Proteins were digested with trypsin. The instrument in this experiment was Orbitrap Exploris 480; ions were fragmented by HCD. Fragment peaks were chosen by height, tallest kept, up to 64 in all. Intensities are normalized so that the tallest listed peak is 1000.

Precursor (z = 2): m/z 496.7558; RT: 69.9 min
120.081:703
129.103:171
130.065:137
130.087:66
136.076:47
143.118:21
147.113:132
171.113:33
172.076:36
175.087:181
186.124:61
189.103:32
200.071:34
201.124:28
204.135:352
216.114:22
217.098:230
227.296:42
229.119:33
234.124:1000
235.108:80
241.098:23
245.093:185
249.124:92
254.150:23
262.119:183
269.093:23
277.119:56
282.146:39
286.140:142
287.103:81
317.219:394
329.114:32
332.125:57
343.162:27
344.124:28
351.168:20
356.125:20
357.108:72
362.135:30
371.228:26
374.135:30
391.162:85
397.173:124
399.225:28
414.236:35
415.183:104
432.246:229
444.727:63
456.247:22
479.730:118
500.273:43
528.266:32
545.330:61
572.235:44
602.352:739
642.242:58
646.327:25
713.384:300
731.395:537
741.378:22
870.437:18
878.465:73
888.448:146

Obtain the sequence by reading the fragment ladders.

Precursor record: m/z 496.7558 | charge 2+ | neutral mass 991.497 Da.

In the y series, reading runs from the C-terminus and begins at water plus a proton (19.018):
y1 147.113: +128.095 = K
y2 204.135: +57.022 = G
y3 317.219: +113.084 = L/I
y4 432.246: +115.027 = D
y5 545.330: +113.084 = L/I
y6 602.352: +57.022 = G
y7 731.395: +129.043 = E
y8 878.465: +147.070 = F
Step from the last y ion to MH+: 114.04 = N

Start at 1.007 (a proton) and follow the b series from the N-terminus:
b2 262.119: +261.112 = a gap that could be F + N
b3 391.162: +129.043 = E

Spectrum assigned to NFEGLDLGK (calc. 991.497 Da). Note that the steps do not separate L from I.

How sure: secure
Peak identities: 120.081 imm F; 129.103 y1-H2O; 130.087 y1-NH3; 143.118 int. GL-CO; 147.113 y1; 171.113 int. GL; 186.124 y2-H2O; 201.124 int. LD-CO; 204.135 y2; 229.119 int. LD; 234.124 a2; 245.093 b2-NH3; 249.124 int. FE-CO; 262.119 b2; 277.119 int. FE; 286.140 int. GLD; 317.219 y3; 374.135 b3-NH3; 391.162 b3; 399.225 int. GLDL; 414.236 y4-H2O; 415.183 int. EGLD; 432.246 y4; 545.330 y5; 602.352 y6; 713.384 y7-H2O; 731.395 y7; 878.465 y8